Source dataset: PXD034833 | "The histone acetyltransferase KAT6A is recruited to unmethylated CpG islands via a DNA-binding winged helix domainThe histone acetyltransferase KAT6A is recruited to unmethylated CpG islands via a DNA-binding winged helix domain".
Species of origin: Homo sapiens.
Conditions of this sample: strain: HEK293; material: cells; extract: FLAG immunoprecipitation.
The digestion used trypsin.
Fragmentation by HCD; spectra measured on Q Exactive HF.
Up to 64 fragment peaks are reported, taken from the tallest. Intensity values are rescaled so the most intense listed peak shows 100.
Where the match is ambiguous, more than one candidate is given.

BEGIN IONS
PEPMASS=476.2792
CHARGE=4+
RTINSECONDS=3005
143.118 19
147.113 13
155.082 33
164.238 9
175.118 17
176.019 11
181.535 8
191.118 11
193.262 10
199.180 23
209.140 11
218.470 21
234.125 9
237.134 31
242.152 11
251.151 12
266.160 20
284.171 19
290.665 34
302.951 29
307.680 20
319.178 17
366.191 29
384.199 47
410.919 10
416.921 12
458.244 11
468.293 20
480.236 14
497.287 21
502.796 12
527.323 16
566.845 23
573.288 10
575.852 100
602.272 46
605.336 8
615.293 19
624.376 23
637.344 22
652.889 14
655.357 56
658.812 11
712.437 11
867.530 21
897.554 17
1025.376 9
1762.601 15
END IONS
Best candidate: HVFLTGPPGVGKTTLIHK
Match probability: 99%
Alternatives: n/a
Elemental formula: C89H144N24O22; Monoisotopic mass: 1901.0887 Da; Error: -0.5 ppm; Bond coverage: 11 of 17; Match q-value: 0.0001; Source protein: Cancer-related nucleoside-triphosphatase (NTPCR, Q9BSD7); Precursor neutral mass: 1901.088 Da; Residues whose order the peaks leave open: H1-V2, G9-V10, G11-K12, T13-I16
Peak labels: y1 147.113 | y2 284.171 | y6 712.437 | y8 897.554 | y10 2+ 527.323 | y11 2+ 575.852 | y12 2+ 624.376 | y13 2+ 652.889 | b2 237.134 | b3 384.199 | b4 497.287 | b6 655.357 | y2-H2O 266.160 | y11-H2O 2+ 566.845 | b3-H2O 366.191 | b5-H2O 2+ 290.665 | b6-H2O 637.344 | b6-H2O 2+ 319.178 | a2 209.140 | int. GP 155.082 | int. IH 251.151